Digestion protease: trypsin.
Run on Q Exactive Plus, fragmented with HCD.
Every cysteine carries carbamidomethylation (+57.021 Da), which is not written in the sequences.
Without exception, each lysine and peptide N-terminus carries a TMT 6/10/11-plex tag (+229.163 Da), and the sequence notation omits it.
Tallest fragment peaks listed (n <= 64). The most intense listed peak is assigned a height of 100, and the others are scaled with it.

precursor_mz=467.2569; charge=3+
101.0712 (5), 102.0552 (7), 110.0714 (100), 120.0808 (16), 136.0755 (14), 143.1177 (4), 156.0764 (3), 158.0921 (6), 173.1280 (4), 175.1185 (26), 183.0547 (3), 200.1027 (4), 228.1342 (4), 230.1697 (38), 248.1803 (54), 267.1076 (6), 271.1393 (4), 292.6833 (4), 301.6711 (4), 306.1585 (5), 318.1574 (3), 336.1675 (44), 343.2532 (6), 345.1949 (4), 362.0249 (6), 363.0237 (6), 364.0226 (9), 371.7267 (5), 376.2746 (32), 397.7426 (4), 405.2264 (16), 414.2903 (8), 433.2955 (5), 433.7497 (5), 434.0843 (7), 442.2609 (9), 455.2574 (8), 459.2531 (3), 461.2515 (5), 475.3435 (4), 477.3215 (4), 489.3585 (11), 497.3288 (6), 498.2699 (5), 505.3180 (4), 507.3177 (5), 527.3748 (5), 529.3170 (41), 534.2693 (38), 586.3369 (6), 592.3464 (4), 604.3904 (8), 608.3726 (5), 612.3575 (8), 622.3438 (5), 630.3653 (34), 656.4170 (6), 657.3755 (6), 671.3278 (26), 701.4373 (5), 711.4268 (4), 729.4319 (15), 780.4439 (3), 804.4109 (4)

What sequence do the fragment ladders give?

The neutral mass of the precursor (m/z 467.2569, 3+) is 1398.749 Da.

The y-ion series, read from the C-terminus, with a start of 19.018 (water plus a proton):
y1 175.1185: +156.1007 = R
y2 306.1585: +131.0400 = M
y3 405.2264: +99.0679 = V
y4 534.2693: +129.0429 = E
y5 671.3278: +137.0585 = H
Last y ion to MH+: 728.43 = residues not identified by this step

b series, read from the N-terminus, starting from a proton (1.007):
b1 343.2532: +342.2459 = L/I with the terminal +229.16
b2 414.2903: +71.0371 = A
b3 529.3170: +115.0267 = D
b4 630.3653: +101.0483 = T
b5 729.4319: +99.0666 = V

Answer: the peptide is LADTVHEVMR, with calculated mass 1398.749 Da. The ladders do not distinguish L from I.

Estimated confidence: 99%
Matched peaks: [(102.0552, "Imm-E"), (110.0714, "Imm-H"), (158.0921, "y1-NH3"), (175.1185, "y1"), (230.1697, "intact tag"), (267.1076, "internal-HE"), (306.1585, "y2"), (336.1675, "y5^2"), (343.2532, "b1"), (405.2264, "y3"), (414.2903, "b2"), (433.7497, "b6^2"), (461.2515, "precursor-H2O^3"), (498.2699, "b7^2"), (529.3170, "b3"), (534.2693, "y4"), (612.3575, "b4-H2O"), (630.3653, "b4"), (671.3278, "y5"), (701.4373, "a5"), (711.4268, "b5-H2O"), (729.4319, "b5")]